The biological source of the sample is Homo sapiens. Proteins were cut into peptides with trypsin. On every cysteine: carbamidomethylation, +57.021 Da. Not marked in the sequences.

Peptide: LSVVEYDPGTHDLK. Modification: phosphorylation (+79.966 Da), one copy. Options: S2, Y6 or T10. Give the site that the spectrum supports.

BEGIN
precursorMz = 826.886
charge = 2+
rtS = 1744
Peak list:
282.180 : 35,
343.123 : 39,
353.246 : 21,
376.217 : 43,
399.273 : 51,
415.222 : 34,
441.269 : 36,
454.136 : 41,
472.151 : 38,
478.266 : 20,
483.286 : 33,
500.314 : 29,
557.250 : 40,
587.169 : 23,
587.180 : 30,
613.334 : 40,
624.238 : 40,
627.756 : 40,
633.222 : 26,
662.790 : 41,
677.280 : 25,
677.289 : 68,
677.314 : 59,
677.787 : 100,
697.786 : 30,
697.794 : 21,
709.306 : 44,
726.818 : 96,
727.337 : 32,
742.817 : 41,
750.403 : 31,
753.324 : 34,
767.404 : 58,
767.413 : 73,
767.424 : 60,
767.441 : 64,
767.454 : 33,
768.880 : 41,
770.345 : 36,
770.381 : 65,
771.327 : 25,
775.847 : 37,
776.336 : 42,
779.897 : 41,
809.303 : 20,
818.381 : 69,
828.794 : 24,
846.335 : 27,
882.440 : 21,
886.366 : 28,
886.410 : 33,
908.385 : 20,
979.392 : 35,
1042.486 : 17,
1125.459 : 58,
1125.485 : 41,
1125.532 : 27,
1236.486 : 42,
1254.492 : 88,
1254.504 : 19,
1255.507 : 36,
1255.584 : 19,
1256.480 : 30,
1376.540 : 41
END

Ion evidence (y11^2 at 677.289, y12^2 at 726.818 and y9 at 1125.459) fits Y6, not S2. Evidence: y5 at 613.334, y7 at 767.404 and b7 at 886.366. Fits Y6. Does not fit T10. Modification site Y6, peptide LSVVEY[+79.9663]DPGTHDLK.

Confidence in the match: 99%
Marked peaks:
282.180: b3-H2O
415.222: int SVVE
454.136: int VEY[+79.9663]-H2O
472.151: int VEY[+79.9663]
613.334: y5
627.756: y10^2
677.289: y11^2
677.787: y11^2 iso1
726.818: y12^2
753.324: b6-H2O
767.404: y7
770.345: y13^2
771.327: b6
818.381: parent-NH3^2
882.440: y8
886.366: b7
1125.459: y9
1236.486: y10-H2O
1254.504: y10